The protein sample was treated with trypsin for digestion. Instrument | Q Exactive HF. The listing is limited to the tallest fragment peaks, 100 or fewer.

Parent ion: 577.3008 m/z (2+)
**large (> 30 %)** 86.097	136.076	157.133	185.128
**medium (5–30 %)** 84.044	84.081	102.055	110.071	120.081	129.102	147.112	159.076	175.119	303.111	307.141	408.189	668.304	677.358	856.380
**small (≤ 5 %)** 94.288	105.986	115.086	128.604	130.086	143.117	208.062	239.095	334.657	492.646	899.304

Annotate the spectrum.
147.112,y1 +K
307.141,y2 +C[+57.0215]
408.189,y3 +T
668.304,y5 +PY
334.657,y5^2
856.380,y7 +ST
185.128,b2 +AL
129.102,y1-H2O
130.086,y1-NH3
157.133,a2
84.081,imm. K-NH3
86.097,imm. L/I
136.076,imm. Y

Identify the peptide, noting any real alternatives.
ALLSTPYTC[+57.0215]K (99%)

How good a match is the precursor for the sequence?
Since the calculated m/z is 577.2997, the error works out to +1.9 ppm.